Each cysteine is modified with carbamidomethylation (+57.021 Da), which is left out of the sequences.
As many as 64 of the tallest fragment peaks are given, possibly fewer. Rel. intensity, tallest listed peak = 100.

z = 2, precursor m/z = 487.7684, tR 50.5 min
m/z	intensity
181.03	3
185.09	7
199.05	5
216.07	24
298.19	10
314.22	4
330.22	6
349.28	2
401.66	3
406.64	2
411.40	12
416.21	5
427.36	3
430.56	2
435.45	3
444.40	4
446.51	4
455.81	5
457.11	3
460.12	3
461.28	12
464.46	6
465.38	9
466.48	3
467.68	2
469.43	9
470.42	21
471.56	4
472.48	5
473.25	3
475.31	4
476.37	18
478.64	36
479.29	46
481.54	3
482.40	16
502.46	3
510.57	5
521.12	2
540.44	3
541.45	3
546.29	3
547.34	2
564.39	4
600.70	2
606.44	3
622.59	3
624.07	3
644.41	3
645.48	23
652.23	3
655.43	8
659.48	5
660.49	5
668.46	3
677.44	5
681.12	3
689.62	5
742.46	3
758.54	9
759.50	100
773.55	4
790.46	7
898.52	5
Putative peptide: SQNYALIR[Label:13C(6)15N(4)]
How sure: 99%
Mods: a heavy SILAC label on R8 | Molecular formula: C36[13C]6H69N9[15N]4O13 | Monoisotopic mass: 973.5220 Da | Precursor error: +0.2 ppm | Intensity explained: 56% | Protein match: Putative competence-damage inducible protein (cinA, A0A0H3K8B0) | Protein positions: 367-374 | Species: Staphylococcus aureus | Residues whose order the peaks leave open: S1-Q2
Explained peaks: y1 (185.09) | b2-NH3 (199.05) | b2 (216.07) | y2 (298.19) | b3 (330.22) | y3 (411.40) | y4-NH3 (465.38) | y4-NH3 13C (466.48) | b4-H2O (475.31) | b4-NH3 (476.37) | p-H2O(2+) (478.64) | y4 (482.40) | b5-H2O (546.29) | b5 (564.39) | y5 (645.48) | b6-H2O (659.48) | b6 (677.44) | y6-NH3 (742.46) | y6 (759.50) | b7 (790.46)

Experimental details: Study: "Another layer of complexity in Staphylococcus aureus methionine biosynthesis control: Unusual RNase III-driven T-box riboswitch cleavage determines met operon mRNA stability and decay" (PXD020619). Species: Staphylococcus aureus subsp. aureus str. Newman. Peptides were produced with trypsin as the protease. MS/MS fragmentation: CID. Fragment m/z values are accurate only to about 0.5.